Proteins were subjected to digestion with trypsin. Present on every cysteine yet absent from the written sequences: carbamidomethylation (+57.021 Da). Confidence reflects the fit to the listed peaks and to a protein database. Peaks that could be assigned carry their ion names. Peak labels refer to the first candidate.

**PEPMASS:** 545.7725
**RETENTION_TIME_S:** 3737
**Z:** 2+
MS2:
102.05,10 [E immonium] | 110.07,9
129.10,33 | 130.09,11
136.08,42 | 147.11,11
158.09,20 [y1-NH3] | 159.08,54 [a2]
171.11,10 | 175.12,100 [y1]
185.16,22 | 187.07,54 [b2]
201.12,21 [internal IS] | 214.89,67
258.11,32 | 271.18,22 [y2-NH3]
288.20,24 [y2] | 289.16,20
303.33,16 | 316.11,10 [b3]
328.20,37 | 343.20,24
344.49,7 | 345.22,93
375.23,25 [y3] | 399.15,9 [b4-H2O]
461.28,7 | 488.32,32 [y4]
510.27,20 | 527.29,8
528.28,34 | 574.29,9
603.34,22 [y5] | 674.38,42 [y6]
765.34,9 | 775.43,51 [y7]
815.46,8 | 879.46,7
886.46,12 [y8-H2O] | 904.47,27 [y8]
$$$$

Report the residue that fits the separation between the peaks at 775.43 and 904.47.
The gap equals 129.04 and corresponds to glutamate (E), which has a residue mass of 129.04.

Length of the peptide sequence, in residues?
The peptide has 10 residues.

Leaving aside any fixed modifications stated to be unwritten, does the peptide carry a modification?
Modifications to report: none.

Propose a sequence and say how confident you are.
* DAETADISLR, 99%

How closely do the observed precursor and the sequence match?
The error is +0.2 ppm, given a calculated m/z of 545.7724.